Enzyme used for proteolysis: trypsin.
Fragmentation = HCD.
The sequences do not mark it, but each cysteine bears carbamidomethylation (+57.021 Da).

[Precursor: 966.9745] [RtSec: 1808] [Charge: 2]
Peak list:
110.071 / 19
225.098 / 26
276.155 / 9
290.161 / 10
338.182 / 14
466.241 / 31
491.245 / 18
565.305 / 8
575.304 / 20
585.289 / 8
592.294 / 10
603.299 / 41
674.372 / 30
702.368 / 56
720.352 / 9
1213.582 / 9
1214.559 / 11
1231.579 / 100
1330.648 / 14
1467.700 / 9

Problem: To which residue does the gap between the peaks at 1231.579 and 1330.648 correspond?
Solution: The distance between the peaks is 99.069, which fits the residue mass of valine (V), 99.068.

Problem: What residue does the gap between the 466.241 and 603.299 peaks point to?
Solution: Difference 137.058, in line with histidine (H) (residue mass 137.059).

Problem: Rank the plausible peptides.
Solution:
1. HSIQHVPGDIEQTSQEK [confident]

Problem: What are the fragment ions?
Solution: y2 at 276.155; y4 at 491.245; y5 at 592.294; y6 at 720.352; y11 at 1231.579; y12 at 1330.648; y13 at 1467.700; b2 at 225.098; b3 at 338.182; b4 at 466.241; b5 at 603.299; b6 at 702.368; y11-NH3 at 1214.559; b5-H2O at 585.289; a5 at 575.304; a6 at 674.372; H immonium at 110.071

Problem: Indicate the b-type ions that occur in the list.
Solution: b2, b3, b4, b5 and b6.

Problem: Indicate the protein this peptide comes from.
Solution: Rap guanine nucleotide exchange factor 6 (RAPGEF6, Q8TEU7), residues 643 to 659.

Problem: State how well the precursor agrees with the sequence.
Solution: Using the theoretical m/z of 966.9741, one obtains an error of +0.4 ppm.

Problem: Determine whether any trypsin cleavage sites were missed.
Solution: None present.